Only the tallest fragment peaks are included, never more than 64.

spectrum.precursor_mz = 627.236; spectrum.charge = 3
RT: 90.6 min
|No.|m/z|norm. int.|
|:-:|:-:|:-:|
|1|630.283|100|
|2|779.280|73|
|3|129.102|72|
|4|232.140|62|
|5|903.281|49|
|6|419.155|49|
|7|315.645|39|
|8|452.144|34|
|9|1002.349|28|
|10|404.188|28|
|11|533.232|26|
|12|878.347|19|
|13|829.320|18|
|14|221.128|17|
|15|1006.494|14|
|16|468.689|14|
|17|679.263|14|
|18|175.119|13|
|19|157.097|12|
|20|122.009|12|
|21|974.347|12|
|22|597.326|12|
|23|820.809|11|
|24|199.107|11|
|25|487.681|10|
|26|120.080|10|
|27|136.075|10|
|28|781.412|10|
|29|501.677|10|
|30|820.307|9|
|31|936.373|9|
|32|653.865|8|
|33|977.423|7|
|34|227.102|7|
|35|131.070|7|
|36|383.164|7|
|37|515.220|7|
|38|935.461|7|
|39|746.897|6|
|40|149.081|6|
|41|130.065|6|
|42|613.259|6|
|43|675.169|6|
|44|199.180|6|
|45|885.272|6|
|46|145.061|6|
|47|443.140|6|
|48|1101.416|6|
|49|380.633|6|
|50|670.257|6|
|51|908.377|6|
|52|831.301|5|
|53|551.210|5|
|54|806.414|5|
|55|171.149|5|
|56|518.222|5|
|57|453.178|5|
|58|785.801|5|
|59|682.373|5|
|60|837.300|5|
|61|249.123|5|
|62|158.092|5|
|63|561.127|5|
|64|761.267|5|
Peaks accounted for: nothing assigned
Call: no confident match

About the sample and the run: The biological source of the sample is Marchantia polymorpha. Proteolysis: trypsin. Instrument: Orbitrap Exploris 480 (fragmentation by HCD).